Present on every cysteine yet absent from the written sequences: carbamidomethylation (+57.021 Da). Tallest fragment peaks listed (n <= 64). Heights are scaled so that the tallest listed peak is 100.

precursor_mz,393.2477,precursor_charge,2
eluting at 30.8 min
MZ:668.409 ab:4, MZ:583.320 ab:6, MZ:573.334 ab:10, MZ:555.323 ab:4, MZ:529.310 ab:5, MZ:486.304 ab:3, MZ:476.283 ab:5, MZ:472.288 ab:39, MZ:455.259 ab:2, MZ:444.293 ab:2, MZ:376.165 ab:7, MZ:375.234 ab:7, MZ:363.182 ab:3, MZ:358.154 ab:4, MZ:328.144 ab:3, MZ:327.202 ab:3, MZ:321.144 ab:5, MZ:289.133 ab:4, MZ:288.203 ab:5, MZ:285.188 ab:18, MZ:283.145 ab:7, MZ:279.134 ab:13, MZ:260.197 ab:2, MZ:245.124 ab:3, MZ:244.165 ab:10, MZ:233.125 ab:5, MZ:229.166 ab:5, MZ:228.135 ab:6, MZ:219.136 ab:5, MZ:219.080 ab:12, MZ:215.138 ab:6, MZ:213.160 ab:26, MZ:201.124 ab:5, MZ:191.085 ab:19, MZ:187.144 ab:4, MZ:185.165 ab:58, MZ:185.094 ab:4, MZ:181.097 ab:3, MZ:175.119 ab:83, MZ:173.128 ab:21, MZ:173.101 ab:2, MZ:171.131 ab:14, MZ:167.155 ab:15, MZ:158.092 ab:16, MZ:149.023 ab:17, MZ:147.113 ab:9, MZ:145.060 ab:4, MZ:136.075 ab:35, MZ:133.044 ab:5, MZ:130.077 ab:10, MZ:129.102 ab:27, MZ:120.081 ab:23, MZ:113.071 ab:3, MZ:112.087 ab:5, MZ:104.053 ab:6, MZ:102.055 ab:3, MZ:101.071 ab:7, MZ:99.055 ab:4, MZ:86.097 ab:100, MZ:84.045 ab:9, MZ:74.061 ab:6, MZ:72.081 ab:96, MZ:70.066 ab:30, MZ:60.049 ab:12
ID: VLTPSLR [98%]
Modifications: none
Formula: C35H64N10O10
Share of listed intensity explained: 60%
Bonds covered: 5 of 6
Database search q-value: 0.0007
Neutral mass: 784.481 Da
Annotated peaks: [(70.066, "imm(P)"), (72.081, "imm(V)"), (74.061, "imm(T)"), (86.097, "imm(L/I)"), (112.087, "imm(R-NH3)"), (158.092, "y1-NH3"), (173.128, "int SL-CO"), (175.119, "y1"), (185.094, "int PS"), (185.165, "a2"), (187.144, "int LT-CO"), (201.124, "int SL"), (213.160, "b2"), (215.138, "int LT"), (228.135, "y4-NH3++"), (288.203, "y2"), (375.234, "y3"), (455.259, "y4-NH3"), (472.288, "y4"), (555.323, "y5-H2O"), (573.334, "y5"), (668.409, "y6-H2O")]

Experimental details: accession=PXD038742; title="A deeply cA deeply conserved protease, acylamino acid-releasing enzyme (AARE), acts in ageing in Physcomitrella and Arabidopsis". Recorded for this sample: organism: Physcomitrella patens. The peptides result from digestion with trypsin. Run on Q Exactive.